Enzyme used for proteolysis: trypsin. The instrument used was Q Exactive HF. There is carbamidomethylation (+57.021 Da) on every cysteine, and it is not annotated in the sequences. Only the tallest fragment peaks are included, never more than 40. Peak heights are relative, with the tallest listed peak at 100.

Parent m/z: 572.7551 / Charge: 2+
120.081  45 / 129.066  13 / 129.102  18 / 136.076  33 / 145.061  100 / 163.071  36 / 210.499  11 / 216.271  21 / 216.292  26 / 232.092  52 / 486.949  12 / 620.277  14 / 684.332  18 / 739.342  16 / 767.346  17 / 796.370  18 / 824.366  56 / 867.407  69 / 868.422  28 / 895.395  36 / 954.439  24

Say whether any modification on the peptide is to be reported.
None.

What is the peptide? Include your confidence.
1. AGYRDGFGASGS (0.99)

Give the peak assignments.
{"145.061": "y2-H2O+", "824.366": "b8+", "232.092": "y3-H2O+", "120.081": "F immonium", "163.071": "y2+", "136.076": "Y immonium", "796.370": "a8+", "767.346": "b7+", "620.277": "b6+", "129.066": "b2+"}

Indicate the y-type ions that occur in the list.
y2.

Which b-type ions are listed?
b2, b6, b7 and b8.